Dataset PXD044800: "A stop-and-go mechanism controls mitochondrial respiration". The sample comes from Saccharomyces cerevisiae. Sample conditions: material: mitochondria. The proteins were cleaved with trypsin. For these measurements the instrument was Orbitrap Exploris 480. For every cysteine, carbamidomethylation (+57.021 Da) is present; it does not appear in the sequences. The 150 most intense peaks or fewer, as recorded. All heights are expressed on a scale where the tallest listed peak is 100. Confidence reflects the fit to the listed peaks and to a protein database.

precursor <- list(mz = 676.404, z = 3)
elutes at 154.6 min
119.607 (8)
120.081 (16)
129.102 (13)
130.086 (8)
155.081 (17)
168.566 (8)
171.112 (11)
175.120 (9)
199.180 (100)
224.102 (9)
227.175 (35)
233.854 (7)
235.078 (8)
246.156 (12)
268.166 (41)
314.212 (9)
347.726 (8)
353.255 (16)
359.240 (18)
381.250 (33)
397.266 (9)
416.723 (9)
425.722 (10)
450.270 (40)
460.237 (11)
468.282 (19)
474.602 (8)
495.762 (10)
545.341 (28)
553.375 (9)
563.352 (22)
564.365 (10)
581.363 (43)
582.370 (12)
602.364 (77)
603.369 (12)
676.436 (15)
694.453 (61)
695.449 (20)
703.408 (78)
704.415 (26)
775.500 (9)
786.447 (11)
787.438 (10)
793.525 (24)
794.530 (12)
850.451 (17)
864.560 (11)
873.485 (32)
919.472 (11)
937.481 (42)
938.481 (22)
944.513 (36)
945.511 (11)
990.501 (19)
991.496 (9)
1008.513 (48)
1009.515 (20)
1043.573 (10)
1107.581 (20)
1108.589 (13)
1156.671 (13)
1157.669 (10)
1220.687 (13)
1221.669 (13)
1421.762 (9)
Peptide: LIPGLLSILVASM(+15.99)TGSVLAR [good]
Modified residues: oxidation on M13
Formula: C91H163N23O26S
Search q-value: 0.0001
Protein match: MICOS subunit MIC26 (MIC26, P50087)
Location: 120-139
Order not fixed by the main ion series: P3-G4, L5-S7, S16-V17
Annotated peaks:
m/z 155.08: PG internal
m/z 171.11: GL internal
m/z 175.12: y1
m/z 199.18: a2
m/z 227.18: b2
m/z 246.16: y2
m/z 268.17: IPG internal
m/z 353.26: a4
m/z 359.24: y3
m/z 381.25: b4
m/z 416.72: y8-18^2
m/z 425.72: y8^2
m/z 460.24: y9-18^2
m/z 468.28: PGLLS internal
m/z 495.76: y10-18^2
m/z 545.34: y5
m/z 581.36: PGLLSI internal
m/z 582.37: PGLLSI internal M+1
m/z 602.36: y6
m/z 603.37: y6 M+1
m/z 694.45: b7
m/z 703.41: y7
m/z 704.42: y7 M+1
m/z 786.45: y8-64
m/z 850.45: y8
m/z 873.49: y9-64
m/z 919.47: y9-18
m/z 937.48: y9
m/z 938.48: y9 M+1
m/z 944.51: y10-64
m/z 945.51: y10-64 M+1
m/z 990.50: y10-18
m/z 991.50: y10-18 M+1
m/z 1008.51: y10
m/z 1009.52: y10 M+1
m/z 1107.58: y11
m/z 1108.59: y11 M+1
m/z 1156.67: y12-64
m/z 1157.67: y12-64 M+1
m/z 1220.69: y12